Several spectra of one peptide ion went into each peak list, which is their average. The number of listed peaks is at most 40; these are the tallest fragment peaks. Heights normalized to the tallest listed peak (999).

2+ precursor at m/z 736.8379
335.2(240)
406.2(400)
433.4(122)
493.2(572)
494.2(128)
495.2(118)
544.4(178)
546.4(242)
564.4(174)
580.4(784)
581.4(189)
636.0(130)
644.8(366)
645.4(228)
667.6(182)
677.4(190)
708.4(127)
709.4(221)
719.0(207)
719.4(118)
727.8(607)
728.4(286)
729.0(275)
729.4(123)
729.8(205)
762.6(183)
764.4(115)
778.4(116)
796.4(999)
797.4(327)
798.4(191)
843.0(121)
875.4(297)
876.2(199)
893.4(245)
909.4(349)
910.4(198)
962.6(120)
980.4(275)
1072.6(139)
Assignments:
y2: 335.2
y3: 406.2
y4: 493.2
y4 13C: 494.2
b5: 564.4
y5: 580.4
y5 13C: 581.4
y11++: 644.8
b6: 677.4
y6: 709.4
p-H2O++: 727.8
b7: 764.4
y7: 796.4
y7 13C: 797.4
b8-H2O: 875.4
b8: 893.4
y8: 909.4
y8 13C: 910.4
b9: 980.4
y9: 1072.6
Ranking:
1. ALSEYLSESSAC[+57.0215]R (confidence 99%)
Mods: carbamidomethylation on C12
Molecular formula: C60H97N17O24S
Monoisotopic mass: 1471.6613 Da
Intensity explained: 66%
Backbone bonds with an ion: 9 of 12

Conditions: The sample was prepared from Danio rerio. Fragmentation = CID. The fragment scans are low resolution (about ±0.5 m/z).